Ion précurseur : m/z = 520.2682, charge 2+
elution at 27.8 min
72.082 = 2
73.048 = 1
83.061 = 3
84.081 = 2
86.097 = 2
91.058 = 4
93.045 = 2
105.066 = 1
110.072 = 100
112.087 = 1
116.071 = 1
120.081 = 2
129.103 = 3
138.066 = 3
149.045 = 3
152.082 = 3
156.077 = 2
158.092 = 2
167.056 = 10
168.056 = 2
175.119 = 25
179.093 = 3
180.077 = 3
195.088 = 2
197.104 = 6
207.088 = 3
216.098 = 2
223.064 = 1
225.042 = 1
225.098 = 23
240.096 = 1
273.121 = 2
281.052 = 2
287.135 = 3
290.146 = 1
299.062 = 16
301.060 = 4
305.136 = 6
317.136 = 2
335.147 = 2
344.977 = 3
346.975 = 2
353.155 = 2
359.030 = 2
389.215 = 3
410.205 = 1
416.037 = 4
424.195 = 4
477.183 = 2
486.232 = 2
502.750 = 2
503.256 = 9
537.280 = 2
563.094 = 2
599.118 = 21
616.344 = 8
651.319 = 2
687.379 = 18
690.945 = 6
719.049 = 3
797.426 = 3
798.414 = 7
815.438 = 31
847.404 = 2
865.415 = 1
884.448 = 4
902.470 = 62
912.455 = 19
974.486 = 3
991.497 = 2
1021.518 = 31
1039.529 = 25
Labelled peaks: 175.12 is y1, 290.15 is y2, 389.22 is y3, 503.26 is y4, 616.34 is y5, 687.38 is y6, 815.44 is y7, 902.47 is y8, 225.10 is b2, 353.16 is b3, 424.20 is b4, 537.28 is b5, 651.32 is b6, 865.42 is b8, 158.09 is y1-17, 273.12 is y2-17, 486.23 is y4-17, 797.43 is y7-18, 798.41 is y7-17, 207.09 is b2-18, 335.15 is b3-18, 847.40 is b8-18, 197.10 is a2, 1039.53 is p, 216.10 is int(SQ), 287.14 is int(SQA), 72.08 is immonium V, 86.10 is immonium L/I, 110.07 is immonium H, 112.09 is immonium R-17
Candidate: HSQAINVDR [0.99]
PTMs: none
Theoretical neutral mass: 1038.5207 Da
Bonds covered: 8 of 8
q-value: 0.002
Taxon: Homo sapiens
Residues whose order the peaks leave open: none

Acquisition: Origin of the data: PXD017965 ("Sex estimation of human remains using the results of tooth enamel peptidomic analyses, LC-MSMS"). In terms of species, the sample is from Homo sapiens. Recorded for this sample: material: tooth enamel (archaeological remains). Enzyme: none (no digestion step). Acquisition instrument: Q Exactive.